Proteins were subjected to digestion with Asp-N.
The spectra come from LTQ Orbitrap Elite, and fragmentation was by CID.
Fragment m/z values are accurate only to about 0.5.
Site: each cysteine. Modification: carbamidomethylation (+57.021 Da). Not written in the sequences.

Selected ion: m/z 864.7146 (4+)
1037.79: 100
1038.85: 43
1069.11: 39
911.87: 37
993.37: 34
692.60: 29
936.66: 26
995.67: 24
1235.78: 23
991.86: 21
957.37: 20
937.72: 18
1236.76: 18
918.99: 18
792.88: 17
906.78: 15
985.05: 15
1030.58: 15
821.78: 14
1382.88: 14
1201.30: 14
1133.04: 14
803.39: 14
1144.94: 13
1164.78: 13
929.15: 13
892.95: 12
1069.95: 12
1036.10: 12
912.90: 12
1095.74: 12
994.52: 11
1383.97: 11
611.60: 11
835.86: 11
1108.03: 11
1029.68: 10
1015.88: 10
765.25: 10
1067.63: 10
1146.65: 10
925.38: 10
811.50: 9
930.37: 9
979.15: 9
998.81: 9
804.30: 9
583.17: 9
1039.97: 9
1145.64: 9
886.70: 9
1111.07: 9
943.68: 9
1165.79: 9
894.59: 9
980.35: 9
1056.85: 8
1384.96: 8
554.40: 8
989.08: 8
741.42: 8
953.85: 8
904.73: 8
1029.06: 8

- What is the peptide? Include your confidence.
  DLIRIPLDLDAFPAAHVNGCVLYNKGKIVYA, probability 99%

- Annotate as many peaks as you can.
  b10^2	583.17
b15^2	811.50
b8	936.66
b8+i	937.72
y17^2	953.85
y18^2	989.08
y19^2	1037.79
b21^2	1144.94
y21^2 or b10-18	1146.65
b10	1164.78
b10+i	1165.79
b22^2	1201.30
b11	1235.78
b11+i	1236.76
b12	1382.88
b12+i	1383.97

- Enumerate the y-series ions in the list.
  y17, y18 and y19.